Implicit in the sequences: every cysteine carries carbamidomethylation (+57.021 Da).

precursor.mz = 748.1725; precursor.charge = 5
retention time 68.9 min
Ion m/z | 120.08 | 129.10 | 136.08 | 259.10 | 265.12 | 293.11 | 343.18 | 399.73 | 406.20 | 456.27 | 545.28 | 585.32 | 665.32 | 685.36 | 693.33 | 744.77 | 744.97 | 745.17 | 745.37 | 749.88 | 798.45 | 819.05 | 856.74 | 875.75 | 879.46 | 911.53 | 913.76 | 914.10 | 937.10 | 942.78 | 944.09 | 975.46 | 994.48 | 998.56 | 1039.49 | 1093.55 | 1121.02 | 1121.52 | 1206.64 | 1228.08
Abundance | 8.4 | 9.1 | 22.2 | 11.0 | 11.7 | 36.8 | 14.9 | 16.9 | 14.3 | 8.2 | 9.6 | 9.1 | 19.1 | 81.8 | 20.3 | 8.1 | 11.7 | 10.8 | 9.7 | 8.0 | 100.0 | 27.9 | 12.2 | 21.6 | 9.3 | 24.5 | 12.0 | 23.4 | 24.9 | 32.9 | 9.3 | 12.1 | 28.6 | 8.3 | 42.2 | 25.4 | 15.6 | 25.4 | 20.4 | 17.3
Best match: QRITADLLSNGIDVYPQKEFDEDSEDRLVNEK
Match probability: 90%
Alternatives: none found
Modified residues: none
Formula: C160H254N44O59
Theoretical neutral mass: 3735.8228 Da
Precursor error: +0.9 ppm
Matched intensity: 74%
Bond coverage: 10 of 31
Protein match: Septin-9 (SEPTIN9, Q9UHD8)
Protein positions: 459-490
Taxon: Homo sapiens
Stretches of unproven order: Q1-D6, D13-V14, P16-D23, S24-K32
Peaks accounted for: 545.28: y9++, 1039.49: y17++, 693.33: y17+++, 1121.02: y18++, 1228.08: y20++, 819.05: y20+++, 856.74: y21+++, 875.75: y22+++, 913.76: y23+++, 942.78: y24+++, 685.36: b6+, 343.18: b6++, 798.45: b7+, 399.73: b7++, 911.53: b8+, 456.27: b8++, 998.56: b9+, 585.32: b11++, 129.10: y1-H2O+, 744.77: parent-NH3^5, 259.10: SNG internal, 120.08: immonium F, 136.08: immonium Y, 744.97: parent-NH3^5 M+1, 745.17: parent-NH3^5 M+2, 745.37: parent-NH3^5 M+3, 914.10: y23+++ M+1, 1121.52: y18++ M+1

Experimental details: The material is from Homo sapiens. Experimental condition: extract: whole proteome; method: triplex SILAC (light/medium/heavy), basic reversed-phase fractionation, Q Exactive; silac mix: light DMSO, medium lenalidomide 1 uM, heavy lenalidomide 10 uM; fraction: 03. The proteins were cleaved with trypsin. The spectra were recorded with HCD fragmentation.